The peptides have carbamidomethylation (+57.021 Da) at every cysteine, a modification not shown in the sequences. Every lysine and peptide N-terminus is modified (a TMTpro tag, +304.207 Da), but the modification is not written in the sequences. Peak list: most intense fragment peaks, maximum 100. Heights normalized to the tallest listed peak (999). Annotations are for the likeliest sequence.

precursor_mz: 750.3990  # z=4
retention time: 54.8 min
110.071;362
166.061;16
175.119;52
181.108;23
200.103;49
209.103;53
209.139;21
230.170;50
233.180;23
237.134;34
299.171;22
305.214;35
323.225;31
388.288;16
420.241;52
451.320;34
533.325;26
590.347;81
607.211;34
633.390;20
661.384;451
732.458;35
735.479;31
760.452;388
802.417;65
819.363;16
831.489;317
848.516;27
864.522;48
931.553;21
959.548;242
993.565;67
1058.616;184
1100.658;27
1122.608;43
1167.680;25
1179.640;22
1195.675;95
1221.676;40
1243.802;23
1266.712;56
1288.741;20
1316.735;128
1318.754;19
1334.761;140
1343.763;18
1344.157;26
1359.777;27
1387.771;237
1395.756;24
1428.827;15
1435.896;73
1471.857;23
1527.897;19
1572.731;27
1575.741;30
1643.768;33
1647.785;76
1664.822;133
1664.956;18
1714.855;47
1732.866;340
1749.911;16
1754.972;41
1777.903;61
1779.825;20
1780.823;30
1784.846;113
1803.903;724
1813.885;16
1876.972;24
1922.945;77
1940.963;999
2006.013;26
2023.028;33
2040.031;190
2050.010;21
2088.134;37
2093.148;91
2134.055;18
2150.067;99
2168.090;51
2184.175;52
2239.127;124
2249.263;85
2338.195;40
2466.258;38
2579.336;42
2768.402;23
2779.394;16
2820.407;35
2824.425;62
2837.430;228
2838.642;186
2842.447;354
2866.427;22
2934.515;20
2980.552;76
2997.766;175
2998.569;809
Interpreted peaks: y1 175.119 | y3 735.479 | y4 864.522 | y5 993.565 | y6 1122.608 | y7 1221.676 | y8 1334.761 | y11^2+ 802.417 | y12 1732.866 | y13 1803.903 | y14 1940.963 | y15 2040.031 | y16 2168.090 | y17 2239.127 | y18 2338.195 | y20 2466.258 | y21 2579.336 | b1 420.241 | b2 533.325 | b3 590.347 | b4 661.384 | b5 760.452 | b6 831.489 | b7 959.548 | b8 1058.616 | b9 1195.675 | b10 1266.712 | b11 1395.756 | b14 1664.822 | b15 1777.903 | b16 1876.972 | b17 2006.013 | y12-18 1714.855 | y14-18 1922.945 | y16-18 2150.067 | b14-17 1647.785 | a4 633.390 | a5 732.458 | a7 931.553 | a9 1167.680 | a15 1749.911 | p 2998.569 | int(HA-28) 181.108 | int(AQ) 200.103 | int(HA) 209.103 | int(VH-28) 209.139 | int(VH) 237.134 | int(VAQ) 299.171 | H immonium 110.071 | cleaved tag 305.214
Proposed peptide: DLGAVAQVHAEN(-17.03)GDIVEEEQKR (0.70)

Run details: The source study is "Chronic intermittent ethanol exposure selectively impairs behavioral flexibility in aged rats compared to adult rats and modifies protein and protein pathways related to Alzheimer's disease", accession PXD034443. Taxonomy: Rattus norvegicus. Experimental condition: material: hippocampus; time: young adult (8 weeks old at start); tmt mix: ethanol gavage and water gavage rats; fraction: 15. Proteolytic enzyme: trypsin. The data come from Q Exactive HF.